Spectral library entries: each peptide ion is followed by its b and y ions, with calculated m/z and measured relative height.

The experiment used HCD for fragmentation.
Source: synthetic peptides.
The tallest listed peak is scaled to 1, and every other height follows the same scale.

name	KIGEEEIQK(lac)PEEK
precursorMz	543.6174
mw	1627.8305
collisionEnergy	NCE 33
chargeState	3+
#mz,I,label
147.113,0.159,y(1)
242.186,0.032,b(2)
251.629,0.113,y(4)++
276.155,0.219,y(2)
299.208,0.012,b(3)
343.671,0.014,b(6)++
351.687,0.021,y(5)++
405.198,0.046,y(3)
415.716,0.022,y(6)++
428.250,0.054,b(4)
502.251,1.000,y(4)
557.293,0.139,b(5)
564.301,0.026,b(9)++
686.336,0.613,b(6)
702.367,0.458,y(5)
799.420,0.204,b(7)
830.425,0.226,y(6)
927.478,0.129,b(8)
943.509,0.035,y(7)
1127.594,0.026,b(9)

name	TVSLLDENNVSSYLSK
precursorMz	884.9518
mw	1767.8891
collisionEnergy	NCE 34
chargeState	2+
#mz,I,label
147.113,0.747,y(1)
201.123,1.000,b(2)
234.145,0.423,y(2)
288.155,0.502,b(3)
347.229,0.895,y(3)
401.239,0.138,b(4)
510.292,0.271,y(4)
597.324,0.189,y(5)
684.356,0.610,y(6)
897.468,0.138,y(8)
1140.553,0.355,y(10)
1255.580,0.525,y(11)
1368.664,0.367,y(12)
1568.780,0.171,y(14)

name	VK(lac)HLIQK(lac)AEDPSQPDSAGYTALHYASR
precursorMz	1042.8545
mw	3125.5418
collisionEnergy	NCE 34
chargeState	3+
#mz,I,label
175.119,0.378,y(1)
262.151,0.118,y(2)
333.188,0.120,y(3)
437.251,0.295,b(3)
496.251,0.122,y(4)
550.335,0.258,b(4)
633.310,0.282,y(5)
648.820,0.130,y(12)++
663.419,0.350,b(5)
754.860,0.274,y(14)++
791.477,0.203,b(6)
817.432,0.178,y(7)
918.479,0.160,y(8)
991.594,0.252,b(7)
1062.631,0.253,b(8)
1081.542,0.174,y(9)
1138.564,0.351,y(10)
1155.566,0.355,b(20)++
1209.601,0.136,y(11)
1306.700,0.424,b(10)
1508.713,1.000,y(14)

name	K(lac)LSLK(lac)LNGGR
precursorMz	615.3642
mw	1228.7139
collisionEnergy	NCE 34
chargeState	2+
#mz,I,label
175.119,0.104,y(1)
232.140,0.014,y(2)
289.162,0.053,y(3)
314.207,0.147,b(2)
358.706,0.011,y(6)++
401.239,0.182,b(3)
403.205,0.099,y(4)
514.324,0.030,b(4)
516.289,0.182,y(5)
714.440,0.009,b(5)
716.405,0.217,y(6)
829.489,0.157,y(7)
916.521,1.000,y(8)
1029.605,0.175,y(9)

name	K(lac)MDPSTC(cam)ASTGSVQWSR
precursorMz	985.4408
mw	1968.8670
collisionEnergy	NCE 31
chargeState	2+
#mz,I,label
175.119,0.228,y(1)
262.151,0.228,y(2)
332.164,0.299,b(2)
447.191,1.000,b(3)
448.230,0.335,y(3)
504.249,0.015,y(9)++
544.244,0.033,b(4)
576.289,0.216,y(4)
631.276,0.071,b(5)
675.357,0.085,y(5)
732.323,0.045,b(6)
761.829,0.011,b(14)++
762.349,0.012,y(14)++
762.389,0.151,y(6)
819.411,0.335,y(7)
819.862,0.006,y(15)++
920.458,0.330,y(8)
1007.490,0.547,y(9)
1078.528,0.341,y(10)
1522.651,0.005,b(14)

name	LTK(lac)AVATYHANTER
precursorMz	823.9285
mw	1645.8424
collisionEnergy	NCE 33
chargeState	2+
#mz,I,label
175.119,0.241,y(1)
215.139,0.062,b(2)
379.226,0.034,b(7)++
415.255,0.149,b(3)
486.292,0.239,b(4)
496.233,0.040,y(8)++
519.252,0.061,y(4)
531.752,0.074,y(9)++
581.286,0.035,y(10)++
585.361,0.028,b(5)
590.289,0.177,y(5)
616.805,0.050,y(11)++
716.863,0.113,y(12)++
727.348,0.257,y(6)
767.386,0.099,y(13)++
890.411,0.267,y(7)
991.459,0.469,y(8)
1062.496,1.000,y(9)
1161.565,0.508,y(10)
1232.602,0.537,y(11)
1432.718,0.121,y(12)

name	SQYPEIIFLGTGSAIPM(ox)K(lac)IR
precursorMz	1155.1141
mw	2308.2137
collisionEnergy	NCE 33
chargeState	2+
#mz,I,label
175.119,0.368,y(1)
216.098,1.000,b(2)
288.203,0.135,y(2)
379.161,0.324,b(3)
476.214,0.053,b(4)
488.319,0.084,y(3)
605.257,0.126,b(5)
718.341,0.238,b(6)
732.407,0.911,y(5)
831.425,0.135,b(7)
845.491,0.117,y(6)
916.528,0.106,y(7)
917.511,0.064,y(16)++
978.493,0.078,b(8)
1003.560,0.095,y(8)
1060.582,0.250,y(9)
1091.577,0.039,b(9)
1161.630,0.184,y(10)
1218.651,0.740,y(11)
1331.735,0.247,y(12)
1478.804,0.342,y(13)
1591.888,0.144,y(14)
1931.067,0.044,y(17)

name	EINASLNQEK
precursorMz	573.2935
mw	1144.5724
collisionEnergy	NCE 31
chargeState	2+
#mz,I,label
147.113,0.662,y(1)
243.134,0.331,b(2)
276.155,0.142,y(2)
357.177,0.190,b(3)
404.214,0.228,y(3)
428.214,0.006,b(4)
518.257,0.424,y(4)
631.341,0.367,y(5)
718.373,0.912,y(6)
789.410,0.589,y(7)
870.432,0.016,b(8)
903.453,1.000,y(8)
1016.537,0.024,y(9)